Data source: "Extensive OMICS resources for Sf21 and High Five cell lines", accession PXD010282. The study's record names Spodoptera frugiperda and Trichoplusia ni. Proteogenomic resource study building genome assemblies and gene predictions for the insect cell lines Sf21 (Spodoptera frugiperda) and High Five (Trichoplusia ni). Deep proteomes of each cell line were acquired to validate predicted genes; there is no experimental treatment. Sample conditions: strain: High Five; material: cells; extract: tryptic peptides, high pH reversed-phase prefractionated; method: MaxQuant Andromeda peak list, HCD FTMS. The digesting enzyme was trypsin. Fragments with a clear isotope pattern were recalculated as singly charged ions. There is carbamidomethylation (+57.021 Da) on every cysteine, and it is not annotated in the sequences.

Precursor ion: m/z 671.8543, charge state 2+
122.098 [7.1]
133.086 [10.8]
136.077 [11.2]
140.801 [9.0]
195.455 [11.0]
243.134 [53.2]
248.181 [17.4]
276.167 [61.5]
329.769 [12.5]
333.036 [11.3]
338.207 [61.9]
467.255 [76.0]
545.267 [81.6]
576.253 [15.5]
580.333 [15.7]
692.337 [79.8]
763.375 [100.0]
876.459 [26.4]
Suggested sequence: [-17.0265]-QLLELAFPGDTR
Probability: 99%
Also possible: nothing close
Mods: cyclisation to pyroglutamate on the N-terminus
Molecular formula: C61H95N15O19
Calculated mass: 1341.6929 Da
Precursor error: +0.9 ppm
Explained intensity: 84%
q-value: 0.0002
From protein: Hermansky-Pudlak syndrome 1 protein homolog isoform X1 (LOC113497946, A0A7E5VZQ6)
Measured neutral mass: 1341.694 Da
Assigned peaks:
122.098 [7.1] n/a
133.086 [10.8] n/a
136.077 [11.2] n/a
140.801 [9.0] n/a
195.455 [11.0] n/a
243.134 [53.2] int(LE)
248.181 [17.4] n/a
276.167 [61.5] y2
329.769 [12.5] n/a
333.036 [11.3] n/a
338.207 [61.9] b3
467.255 [76.0] b4
545.267 [81.6] y5
576.253 [15.5] n/a
580.333 [15.7] b5
692.337 [79.8] y6
763.375 [100.0] y7
876.459 [26.4] y8